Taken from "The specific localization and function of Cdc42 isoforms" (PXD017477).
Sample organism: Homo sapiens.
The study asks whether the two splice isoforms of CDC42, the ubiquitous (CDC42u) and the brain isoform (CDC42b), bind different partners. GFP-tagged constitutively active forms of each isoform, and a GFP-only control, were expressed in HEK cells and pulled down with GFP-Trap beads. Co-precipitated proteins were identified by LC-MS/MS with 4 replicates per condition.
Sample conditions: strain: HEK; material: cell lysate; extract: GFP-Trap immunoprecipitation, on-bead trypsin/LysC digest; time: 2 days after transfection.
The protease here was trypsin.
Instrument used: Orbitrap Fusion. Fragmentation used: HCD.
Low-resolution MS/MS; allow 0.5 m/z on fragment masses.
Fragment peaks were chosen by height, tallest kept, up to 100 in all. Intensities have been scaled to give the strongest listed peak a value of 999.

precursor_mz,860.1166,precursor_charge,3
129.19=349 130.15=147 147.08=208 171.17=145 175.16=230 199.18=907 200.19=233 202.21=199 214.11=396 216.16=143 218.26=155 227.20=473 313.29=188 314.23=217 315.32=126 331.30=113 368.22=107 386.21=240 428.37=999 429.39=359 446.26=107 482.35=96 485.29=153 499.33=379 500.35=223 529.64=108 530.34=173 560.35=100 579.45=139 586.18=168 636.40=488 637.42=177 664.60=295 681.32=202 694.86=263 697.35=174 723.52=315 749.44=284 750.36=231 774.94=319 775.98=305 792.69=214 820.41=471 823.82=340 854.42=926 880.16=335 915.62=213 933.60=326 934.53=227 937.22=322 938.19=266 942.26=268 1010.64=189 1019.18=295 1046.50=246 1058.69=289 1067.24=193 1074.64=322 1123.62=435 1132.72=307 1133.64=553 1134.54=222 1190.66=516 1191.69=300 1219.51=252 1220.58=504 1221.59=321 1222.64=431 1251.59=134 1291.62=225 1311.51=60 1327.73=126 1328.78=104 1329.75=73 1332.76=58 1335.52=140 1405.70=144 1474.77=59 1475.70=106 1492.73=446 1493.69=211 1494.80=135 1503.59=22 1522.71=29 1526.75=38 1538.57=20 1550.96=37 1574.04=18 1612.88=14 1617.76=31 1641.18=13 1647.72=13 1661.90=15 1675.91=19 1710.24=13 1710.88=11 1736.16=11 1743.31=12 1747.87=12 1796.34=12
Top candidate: TTKDNHSPEIQHGSLLALGFTVGR (very strong, 99%)
Bonds covered: 14 of 23 | Taxon: Homo sapiens | Observed mass: 2577.328 Da
Fragment ions: 175.16 -> y1; 579.45 -> y5; 636.40 -> y6; 749.44 -> y7; 820.41 -> y8; 933.60 -> y9; 1046.50 -> y10; 1133.64 -> y11; 1190.66 -> y12; 1327.73 -> y13; 664.60 -> y13++; 1067.24 -> y20++; 446.26 -> b4; 560.35 -> b5; 697.35 -> b6; 1123.62 -> b10; 1251.59 -> b11; 694.86 -> b12++; 723.52 -> b13++; 823.82 -> b15++; 880.16 -> b16++; 915.62 -> b17++; 214.11 -> y2-H2O; 1550.96 -> y15-H2O; 1617.76 -> a15; 313.29 -> b3-H2O or y3-H2O; 314.23 -> y3-NH3 or b3-NH3; 331.30 -> y3 or b3; 854.42 -> p-H2O+++; 637.42 -> y6 iso1; 934.53 -> y9 iso1; 1134.54 -> y11 iso1; 1191.69 -> y12 iso1; 1328.78 -> y13 iso1